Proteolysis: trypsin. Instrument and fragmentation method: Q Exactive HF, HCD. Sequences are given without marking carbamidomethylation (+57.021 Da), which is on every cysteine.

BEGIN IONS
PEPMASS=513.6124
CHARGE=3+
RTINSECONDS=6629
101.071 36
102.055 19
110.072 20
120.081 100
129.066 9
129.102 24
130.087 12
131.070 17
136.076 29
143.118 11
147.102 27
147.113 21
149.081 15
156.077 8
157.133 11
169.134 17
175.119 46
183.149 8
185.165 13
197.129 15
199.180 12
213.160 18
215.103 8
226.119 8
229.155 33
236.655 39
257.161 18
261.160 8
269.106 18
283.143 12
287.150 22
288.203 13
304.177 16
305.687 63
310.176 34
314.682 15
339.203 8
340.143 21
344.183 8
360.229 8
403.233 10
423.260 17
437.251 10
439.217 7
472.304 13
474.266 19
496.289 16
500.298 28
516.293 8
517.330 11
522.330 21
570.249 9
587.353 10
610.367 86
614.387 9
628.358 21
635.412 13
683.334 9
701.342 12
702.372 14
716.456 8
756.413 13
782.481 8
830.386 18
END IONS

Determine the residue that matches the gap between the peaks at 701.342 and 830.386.
Gap 129.044: glutamate (E), residue mass 129.043.

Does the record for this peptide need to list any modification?
No.

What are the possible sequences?
1. MHAFTLEVPPLQR: 0.99

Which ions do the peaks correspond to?
y1	175.119
y4^2+	257.161
y5	610.367
y5^2+	305.687
b2	269.106
b3	340.143
b6	701.342
b7	830.386
y4-NH3	496.289
b5-H2O	570.249
b6-H2O	683.334
int. PLQ	339.203
int. TLE	344.183
Imm-Q	101.071
Imm-E	102.055
Imm-H	110.072
Imm-F	120.081

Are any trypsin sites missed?
Missed sites: 0.